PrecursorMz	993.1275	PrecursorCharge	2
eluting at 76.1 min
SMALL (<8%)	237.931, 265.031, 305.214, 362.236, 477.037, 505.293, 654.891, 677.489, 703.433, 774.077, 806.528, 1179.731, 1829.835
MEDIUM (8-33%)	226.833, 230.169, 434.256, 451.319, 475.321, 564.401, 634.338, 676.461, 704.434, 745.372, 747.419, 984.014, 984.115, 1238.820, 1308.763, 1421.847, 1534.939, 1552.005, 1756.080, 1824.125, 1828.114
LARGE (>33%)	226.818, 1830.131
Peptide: [TMTpro]-EAEIK[TMTpro]ELLK[TMTpro] 0.99
Calculated mass: 1984.2390 Da
Share of listed intensity explained: 36%
Backbone bonds with an ion: 8 of 8
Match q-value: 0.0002
Fragment annotation: cleaved tag (305.214), b1 (434.256), y1 (451.319), b2 (505.293), y2 (564.401), b3 (634.338), b6^2 (654.891), y6^2 (676.461), y3 (677.489), b4 (747.419), y4 (806.528), p-H2O^2 (984.115), b5 (1179.731), y5 (1238.820), b6 (1308.763), b7 (1421.847), b8 (1534.939), y8 (1552.005)

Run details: Proteins were proteolysed with trypsin. Instrument of acquisition: Orbitrap Fusion Lumos.